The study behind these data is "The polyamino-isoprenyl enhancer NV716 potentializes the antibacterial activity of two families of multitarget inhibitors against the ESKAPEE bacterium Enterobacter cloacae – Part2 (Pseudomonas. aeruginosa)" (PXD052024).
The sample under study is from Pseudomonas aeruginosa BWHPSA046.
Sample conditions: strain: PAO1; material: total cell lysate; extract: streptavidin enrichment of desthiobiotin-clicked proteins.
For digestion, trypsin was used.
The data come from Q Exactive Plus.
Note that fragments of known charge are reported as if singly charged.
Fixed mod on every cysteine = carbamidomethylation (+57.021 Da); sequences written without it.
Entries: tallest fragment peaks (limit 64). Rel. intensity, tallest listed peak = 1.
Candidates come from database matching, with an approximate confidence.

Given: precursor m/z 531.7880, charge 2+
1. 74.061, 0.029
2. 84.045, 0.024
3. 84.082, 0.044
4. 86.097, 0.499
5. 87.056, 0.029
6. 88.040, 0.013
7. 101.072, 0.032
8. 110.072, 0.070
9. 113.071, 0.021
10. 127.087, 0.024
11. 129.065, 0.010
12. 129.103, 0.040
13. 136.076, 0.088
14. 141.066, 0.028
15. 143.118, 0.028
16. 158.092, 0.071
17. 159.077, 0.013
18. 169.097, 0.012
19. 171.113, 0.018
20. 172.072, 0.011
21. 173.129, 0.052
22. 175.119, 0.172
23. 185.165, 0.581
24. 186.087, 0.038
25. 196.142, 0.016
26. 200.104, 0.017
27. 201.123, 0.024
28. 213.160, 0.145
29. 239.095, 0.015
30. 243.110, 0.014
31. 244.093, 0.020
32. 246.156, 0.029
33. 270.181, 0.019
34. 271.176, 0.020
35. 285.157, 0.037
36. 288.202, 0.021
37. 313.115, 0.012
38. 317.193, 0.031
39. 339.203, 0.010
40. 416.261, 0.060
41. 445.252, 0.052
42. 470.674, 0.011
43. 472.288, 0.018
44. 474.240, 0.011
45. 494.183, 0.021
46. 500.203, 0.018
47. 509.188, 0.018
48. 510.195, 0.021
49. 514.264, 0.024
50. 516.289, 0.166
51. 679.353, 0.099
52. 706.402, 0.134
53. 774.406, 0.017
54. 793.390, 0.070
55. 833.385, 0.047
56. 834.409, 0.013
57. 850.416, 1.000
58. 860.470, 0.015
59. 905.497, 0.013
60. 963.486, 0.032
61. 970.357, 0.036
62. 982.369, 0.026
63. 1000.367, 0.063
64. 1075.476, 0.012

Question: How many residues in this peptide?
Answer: It contains 10 residues.

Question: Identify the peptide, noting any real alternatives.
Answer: VIGNYAQAAR
Posterior probability: 99%
Other candidates: none in contention

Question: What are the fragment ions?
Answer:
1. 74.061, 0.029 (none)
2. 84.045, 0.024 (imm. Q-NH3)
3. 84.082, 0.044 (none)
4. 86.097, 0.499 (imm. L/I)
5. 87.056, 0.029 (imm. N)
6. 88.040, 0.013 (none)
7. 101.072, 0.032 (imm. Q)
8. 110.072, 0.070 (none)
9. 113.071, 0.021 (none)
10. 127.087, 0.024 (none)
11. 129.065, 0.010 (none)
12. 129.103, 0.040 (none)
13. 136.076, 0.088 (imm. Y)
14. 141.066, 0.028 (none)
15. 143.118, 0.028 (internal IG-CO)
16. 158.092, 0.071 (y1-NH3+)
17. 159.077, 0.013 (none)
18. 169.097, 0.012 (none)
19. 171.113, 0.018 (internal IG)
20. 172.072, 0.011 (internal GN)
21. 173.129, 0.052 (none)
22. 175.119, 0.172 (y1+)
23. 185.165, 0.581 (a2+)
24. 186.087, 0.038 (none)
25. 196.142, 0.016 (none)
26. 200.104, 0.017 (internal AQ)
27. 201.123, 0.024 (none)
28. 213.160, 0.145 (b2+)
29. 239.095, 0.015 (none)
30. 243.110, 0.014 (none)
31. 244.093, 0.020 (none)
32. 246.156, 0.029 (y2+)
33. 270.181, 0.019 (b3+)
34. 271.176, 0.020 (none)
35. 285.157, 0.037 (internal IGN)
36. 288.202, 0.021 (none)
37. 313.115, 0.012 (none)
38. 317.193, 0.031 (y3+)
39. 339.203, 0.010 (none)
40. 416.261, 0.060 (none)
41. 445.252, 0.052 (y4+)
42. 470.674, 0.011 (none)
43. 472.288, 0.018 (none)
44. 474.240, 0.011 (none)
45. 494.183, 0.021 (none)
46. 500.203, 0.018 (none)
47. 509.188, 0.018 (none)
48. 510.195, 0.021 (none)
49. 514.264, 0.024 (none)
50. 516.289, 0.166 (y5+)
51. 679.353, 0.099 (y6+)
52. 706.402, 0.134 (none)
53. 774.406, 0.017 (none)
54. 793.390, 0.070 (y7+)
55. 833.385, 0.047 (y8-NH3+)
56. 834.409, 0.013 (none)
57. 850.416, 1.000 (y8+)
58. 860.470, 0.015 (none)
59. 905.497, 0.013 (none)
60. 963.486, 0.032 (none)
61. 970.357, 0.036 (none)
62. 982.369, 0.026 (none)
63. 1000.367, 0.063 (none)
64. 1075.476, 0.012 (none)

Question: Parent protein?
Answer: Dimethylglycine demethylation protein DgcA (stcD_2, A0A0C7AQU9), residues 148 to 157; number of other genes with the same peptide: 2.

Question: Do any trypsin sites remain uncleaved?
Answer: No, none.